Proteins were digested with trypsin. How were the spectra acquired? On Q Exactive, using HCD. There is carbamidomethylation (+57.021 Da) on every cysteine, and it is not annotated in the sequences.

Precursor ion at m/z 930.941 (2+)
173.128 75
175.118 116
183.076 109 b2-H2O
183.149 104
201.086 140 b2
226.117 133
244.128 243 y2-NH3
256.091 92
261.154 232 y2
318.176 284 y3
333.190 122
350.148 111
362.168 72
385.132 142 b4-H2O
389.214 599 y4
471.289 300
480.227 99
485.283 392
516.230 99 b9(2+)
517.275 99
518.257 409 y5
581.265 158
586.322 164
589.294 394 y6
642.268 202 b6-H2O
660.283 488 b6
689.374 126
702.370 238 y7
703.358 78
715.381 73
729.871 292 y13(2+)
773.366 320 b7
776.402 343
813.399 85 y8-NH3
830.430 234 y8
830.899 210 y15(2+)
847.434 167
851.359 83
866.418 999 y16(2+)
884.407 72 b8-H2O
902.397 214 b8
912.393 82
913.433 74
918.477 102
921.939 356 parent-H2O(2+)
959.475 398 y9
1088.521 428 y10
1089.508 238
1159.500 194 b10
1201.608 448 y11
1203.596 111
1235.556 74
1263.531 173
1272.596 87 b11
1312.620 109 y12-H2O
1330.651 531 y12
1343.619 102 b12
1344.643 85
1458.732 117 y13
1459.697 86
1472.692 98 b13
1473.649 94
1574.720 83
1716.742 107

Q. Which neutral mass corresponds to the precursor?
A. The neutral mass is 1859.867 Da, from (m/z − 1.00728) × 2.

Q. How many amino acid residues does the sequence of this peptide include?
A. Its length is 17 residues.

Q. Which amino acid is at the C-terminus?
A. K, lysine.

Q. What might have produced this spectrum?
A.
- [+42.0106]-SASDKELEEQLAEAGNK (prob. 99%)